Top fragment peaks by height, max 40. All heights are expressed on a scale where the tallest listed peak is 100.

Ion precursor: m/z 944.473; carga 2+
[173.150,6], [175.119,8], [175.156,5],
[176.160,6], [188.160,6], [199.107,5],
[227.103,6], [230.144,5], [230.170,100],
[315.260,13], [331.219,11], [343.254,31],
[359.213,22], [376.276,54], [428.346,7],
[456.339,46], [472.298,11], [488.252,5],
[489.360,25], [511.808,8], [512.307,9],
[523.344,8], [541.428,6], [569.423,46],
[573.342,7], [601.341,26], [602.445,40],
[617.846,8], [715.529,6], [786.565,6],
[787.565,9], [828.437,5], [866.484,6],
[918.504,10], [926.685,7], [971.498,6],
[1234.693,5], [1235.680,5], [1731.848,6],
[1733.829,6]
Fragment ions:
y1	376.276
y2	523.344
y5	866.484
cleaved tag	230.170
Peptide: [TMT6plex]-NEMTTTDDLDFK[TMT6plex] (confidence 0.70)
Observed mass: 1886.931 Da

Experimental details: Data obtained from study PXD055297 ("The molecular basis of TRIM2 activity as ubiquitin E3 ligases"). Organisms in this study: Homo sapiens and Mus musculus. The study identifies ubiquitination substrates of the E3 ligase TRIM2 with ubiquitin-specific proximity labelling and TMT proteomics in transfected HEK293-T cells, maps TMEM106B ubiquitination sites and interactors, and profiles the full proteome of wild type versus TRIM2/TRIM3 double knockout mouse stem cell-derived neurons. Experimental condition: method: TMT isobaric labelling, high pH reversed-phase fractionation, nanoLC-MS/MS DDA; fraction: fraction 7. Digestion protease: trypsin. For these spectra the fragmentation method was HCD.